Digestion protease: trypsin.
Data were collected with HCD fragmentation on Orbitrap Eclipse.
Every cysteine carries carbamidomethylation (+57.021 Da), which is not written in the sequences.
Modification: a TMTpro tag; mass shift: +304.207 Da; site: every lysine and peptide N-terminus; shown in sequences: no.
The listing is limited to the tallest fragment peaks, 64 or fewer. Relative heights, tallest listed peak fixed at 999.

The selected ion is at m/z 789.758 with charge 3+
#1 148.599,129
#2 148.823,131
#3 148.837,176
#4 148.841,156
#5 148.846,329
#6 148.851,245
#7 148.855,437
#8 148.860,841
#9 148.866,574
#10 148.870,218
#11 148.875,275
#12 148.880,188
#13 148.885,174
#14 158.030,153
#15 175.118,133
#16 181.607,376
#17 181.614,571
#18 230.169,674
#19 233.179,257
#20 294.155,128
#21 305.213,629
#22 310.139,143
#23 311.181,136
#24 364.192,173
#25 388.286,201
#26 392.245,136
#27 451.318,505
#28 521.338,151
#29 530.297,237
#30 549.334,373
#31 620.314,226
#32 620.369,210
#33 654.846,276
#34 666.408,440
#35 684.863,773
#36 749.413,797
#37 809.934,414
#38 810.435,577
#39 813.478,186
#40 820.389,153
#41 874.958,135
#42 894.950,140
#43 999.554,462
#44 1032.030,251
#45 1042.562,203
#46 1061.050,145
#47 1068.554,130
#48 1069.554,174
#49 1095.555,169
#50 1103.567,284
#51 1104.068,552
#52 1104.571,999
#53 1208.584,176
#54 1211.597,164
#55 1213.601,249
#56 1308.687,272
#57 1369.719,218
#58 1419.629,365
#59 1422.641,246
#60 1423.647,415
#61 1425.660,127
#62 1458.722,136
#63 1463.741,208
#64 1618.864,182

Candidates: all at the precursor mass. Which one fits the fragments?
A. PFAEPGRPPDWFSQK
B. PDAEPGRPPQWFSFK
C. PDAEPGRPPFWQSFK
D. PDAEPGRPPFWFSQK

The answer is A. Number of matched b and y ions: 14 for A, 1 for B, 4 for C and 6 for D.

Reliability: 0.99
Annotation: 451.318: y1, 666.408: y3, 813.478: y4, 999.554: y5, 1308.687: y8, 654.846: y8²⁺, 1618.864: y11, 809.934: y11²⁺, 549.334: b2, 620.369: b3, 749.413: b4, 530.297: b7²⁺, 684.863: b10²⁺, 894.950: b13²⁺, 1042.562: b7-NH3, 521.338: a2, 310.139: int(PPD), 311.181: int(PGR), 620.314: int(PGRPPD), 305.213: whole tag, 810.435: y11²⁺+i